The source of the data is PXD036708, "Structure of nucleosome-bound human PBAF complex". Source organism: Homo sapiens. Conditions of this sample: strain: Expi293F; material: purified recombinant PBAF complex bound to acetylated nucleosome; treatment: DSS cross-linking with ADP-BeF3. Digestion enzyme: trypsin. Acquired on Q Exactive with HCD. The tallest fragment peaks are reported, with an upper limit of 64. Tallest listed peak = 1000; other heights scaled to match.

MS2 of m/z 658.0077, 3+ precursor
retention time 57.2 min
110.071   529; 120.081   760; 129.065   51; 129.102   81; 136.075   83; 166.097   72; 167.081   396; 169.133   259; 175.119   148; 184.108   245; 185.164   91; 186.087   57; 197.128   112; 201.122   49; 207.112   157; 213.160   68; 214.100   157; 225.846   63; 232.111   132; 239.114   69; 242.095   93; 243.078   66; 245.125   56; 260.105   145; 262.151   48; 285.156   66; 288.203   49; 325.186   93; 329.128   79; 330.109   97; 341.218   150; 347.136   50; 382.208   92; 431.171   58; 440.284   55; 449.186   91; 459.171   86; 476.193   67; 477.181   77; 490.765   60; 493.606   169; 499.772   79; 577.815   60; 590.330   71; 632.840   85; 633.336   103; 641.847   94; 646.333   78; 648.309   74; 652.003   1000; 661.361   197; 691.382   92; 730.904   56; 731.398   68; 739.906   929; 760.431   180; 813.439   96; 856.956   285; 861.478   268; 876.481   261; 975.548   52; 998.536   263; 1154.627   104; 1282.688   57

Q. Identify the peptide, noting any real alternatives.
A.
1. QMSFPVQGVHTVAQTVSR [very strong]

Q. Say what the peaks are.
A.
* 110.071 = H immonium
* 120.081 = F immonium
* 169.133 = internal PV-CO
* 175.119 = y(1)
* 186.087 = internal QG
* 197.128 = internal PV
* 201.122 = internal TV
* 232.111 = a(2)
* 239.114 = internal HT
* 242.095 = b(2)-H2O
* 243.078 = b(2)-NH3
* 245.125 = y(2)-NH3
* 260.105 = b(2)
* 262.151 = y(2)
* 285.156 = internal VQG
* 325.186 = internal PVQ
* 329.128 = b(3)-H2O
* 330.109 = b(3)-NH3
* 347.136 = b(3)
* 382.208 = internal PVQG
* 476.193 = b(4)-H2O
* 477.181 = b(4)-NH3
* 490.765 = y(9)-H2O²⁺
* 499.772 = y(9)²⁺
* 577.815 = y(11)²⁺
* 590.330 = y(5)
* 632.840 = y(12)-H2O²⁺
* 633.336 = y(12)-NH3²⁺
* 641.847 = y(12)²⁺
* 652.003 = prec-H2O³⁺
* 661.361 = y(6)
* 691.382 = y(13)²⁺
* 730.904 = y(14)-H2O²⁺
* 731.398 = y(14)-NH3²⁺
* 739.906 = y(14)²⁺
* 760.431 = y(7)
* 813.439 = y(15)²⁺
* 856.956 = y(16)²⁺
* 861.478 = y(8)
* 998.536 = y(9)
* 1154.627 = y(11)
* 1282.688 = y(12)

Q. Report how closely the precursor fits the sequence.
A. The error is +0.8 ppm relative to the theoretical m/z of 658.0072.

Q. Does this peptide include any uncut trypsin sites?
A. Missed cleavages: none.